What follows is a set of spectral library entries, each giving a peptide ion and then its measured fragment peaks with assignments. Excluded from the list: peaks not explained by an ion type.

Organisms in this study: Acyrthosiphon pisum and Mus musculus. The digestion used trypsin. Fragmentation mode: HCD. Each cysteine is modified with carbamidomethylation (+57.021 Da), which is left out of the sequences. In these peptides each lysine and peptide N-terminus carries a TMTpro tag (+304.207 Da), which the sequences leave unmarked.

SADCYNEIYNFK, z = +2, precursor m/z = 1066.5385
120.081;47 = imm. F
136.076;44 = imm. Y
305.215;57 = cleaved tag
392.247;39 = b1+
451.320;100 = y1+
578.311;51 = b3+
598.389;42 = y2+
712.432;50 = y3+
738.340;27 = b4+
862.407;26 = y11-NH3++
873.411;14 = a5+
875.495;53 = y4+
901.405;21 = b5+
988.582;20 = y5+
1015.449;27 = b6+
1058.022;20 = precursor-NH3++
1116.499;16 = a7+
1144.492;92 = b7+
1257.575;59 = b8+
1420.639;31 = b9+
1534.686;18 = b10+
ID confidence: confident